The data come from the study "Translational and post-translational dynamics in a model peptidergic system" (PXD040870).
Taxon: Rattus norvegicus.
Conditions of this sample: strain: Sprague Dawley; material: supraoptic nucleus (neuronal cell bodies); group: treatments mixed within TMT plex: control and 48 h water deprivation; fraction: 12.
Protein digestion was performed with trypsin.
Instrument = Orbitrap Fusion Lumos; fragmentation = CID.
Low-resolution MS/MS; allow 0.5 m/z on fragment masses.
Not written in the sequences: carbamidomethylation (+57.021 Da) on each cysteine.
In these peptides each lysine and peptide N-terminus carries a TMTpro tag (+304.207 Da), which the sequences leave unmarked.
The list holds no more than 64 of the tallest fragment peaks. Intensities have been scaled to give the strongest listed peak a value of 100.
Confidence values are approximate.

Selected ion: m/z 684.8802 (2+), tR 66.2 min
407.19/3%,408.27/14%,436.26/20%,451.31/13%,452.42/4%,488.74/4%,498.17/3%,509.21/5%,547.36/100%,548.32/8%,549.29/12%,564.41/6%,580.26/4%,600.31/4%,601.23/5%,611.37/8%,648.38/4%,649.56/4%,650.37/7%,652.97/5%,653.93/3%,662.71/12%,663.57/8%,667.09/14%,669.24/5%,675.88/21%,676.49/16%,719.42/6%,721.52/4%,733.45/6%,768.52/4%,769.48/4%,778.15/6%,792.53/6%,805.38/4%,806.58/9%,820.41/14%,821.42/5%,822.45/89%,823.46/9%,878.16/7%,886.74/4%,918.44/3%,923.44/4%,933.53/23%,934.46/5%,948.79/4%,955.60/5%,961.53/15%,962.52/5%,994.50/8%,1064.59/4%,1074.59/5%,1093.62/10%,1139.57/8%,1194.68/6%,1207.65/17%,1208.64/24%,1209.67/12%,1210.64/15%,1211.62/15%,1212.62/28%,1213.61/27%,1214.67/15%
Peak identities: y5 (547.36) | y7 +GD (719.42) | y8 +T (820.41) | y9 +L (933.53) | b1 +M (436.26) | b2 +L (549.29) | b3 +T (650.37) | b5 +GD (822.45) | b6 +T (923.44) | b7 +A (994.50) | b8 +V (1093.62) | b9 +T (1194.68) | a1 (408.27) | precursor-H2O++ (675.88) | y5 isotope (548.32) | y8 isotope (821.42) | b5 isotope (823.46) | y9 isotope (934.46)
Peptide call: MLTGDTAVTR
Estimated probability: 0.99
Elemental formula: C51[13C]7H102N14[15N]2O19S | Calculated monoisotopic mass: 1367.7403 Da | Error: +4.0 ppm | Bond coverage: 8 of 9 | Species: Rattus norvegicus | Observed mass: 1367.746 Da | Order taken from the database: G4-D5